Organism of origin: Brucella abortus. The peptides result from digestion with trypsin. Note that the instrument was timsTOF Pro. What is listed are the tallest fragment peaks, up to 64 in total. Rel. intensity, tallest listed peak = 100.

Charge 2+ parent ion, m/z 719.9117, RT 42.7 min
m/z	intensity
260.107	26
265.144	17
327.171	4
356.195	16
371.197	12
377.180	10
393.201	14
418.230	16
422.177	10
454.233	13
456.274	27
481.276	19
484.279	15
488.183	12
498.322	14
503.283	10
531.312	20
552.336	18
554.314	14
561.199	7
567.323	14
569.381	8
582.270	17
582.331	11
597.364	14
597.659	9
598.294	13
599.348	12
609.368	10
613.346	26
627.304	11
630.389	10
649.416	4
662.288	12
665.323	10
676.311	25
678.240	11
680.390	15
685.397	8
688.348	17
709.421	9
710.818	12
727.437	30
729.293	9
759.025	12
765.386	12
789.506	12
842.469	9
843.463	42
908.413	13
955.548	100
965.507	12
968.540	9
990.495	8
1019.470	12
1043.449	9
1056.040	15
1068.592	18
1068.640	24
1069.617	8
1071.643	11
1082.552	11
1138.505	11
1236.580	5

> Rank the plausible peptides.
* GEAILLDPVLAAEK - very high, 99%

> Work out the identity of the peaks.
418.230 is y4; 531.312 is y5; 630.389 is y6; 727.437 is y7; 842.469 is y8; 955.548 is y9; 1068.640 is y10; 371.197 is b4; 484.279 is b5; 597.364 is b6; 613.346 is y6-17; 709.421 is y7-18